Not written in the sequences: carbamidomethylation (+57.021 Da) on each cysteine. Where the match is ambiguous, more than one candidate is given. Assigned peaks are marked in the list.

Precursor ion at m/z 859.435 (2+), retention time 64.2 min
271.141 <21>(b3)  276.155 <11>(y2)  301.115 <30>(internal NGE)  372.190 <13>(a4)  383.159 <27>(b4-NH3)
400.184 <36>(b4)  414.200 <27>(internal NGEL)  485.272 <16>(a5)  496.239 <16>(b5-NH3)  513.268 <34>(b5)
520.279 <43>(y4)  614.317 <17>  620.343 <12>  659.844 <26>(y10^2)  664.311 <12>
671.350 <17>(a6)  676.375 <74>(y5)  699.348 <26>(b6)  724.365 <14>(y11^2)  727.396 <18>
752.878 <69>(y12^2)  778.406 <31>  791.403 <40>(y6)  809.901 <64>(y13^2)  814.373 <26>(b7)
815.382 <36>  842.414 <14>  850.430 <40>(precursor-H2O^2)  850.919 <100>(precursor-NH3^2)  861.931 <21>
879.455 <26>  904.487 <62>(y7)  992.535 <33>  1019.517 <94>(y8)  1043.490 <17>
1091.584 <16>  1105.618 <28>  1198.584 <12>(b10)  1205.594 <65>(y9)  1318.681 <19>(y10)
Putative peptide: VNGELWDLDRPFEK (75%)

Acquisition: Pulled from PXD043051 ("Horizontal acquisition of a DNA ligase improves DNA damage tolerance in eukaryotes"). The material is from Adineta vaga. Sample details: material: whole animal soluble protein extract. The peptides come from proteins digested with trypsin. Spectrometer: timsTOF Pro.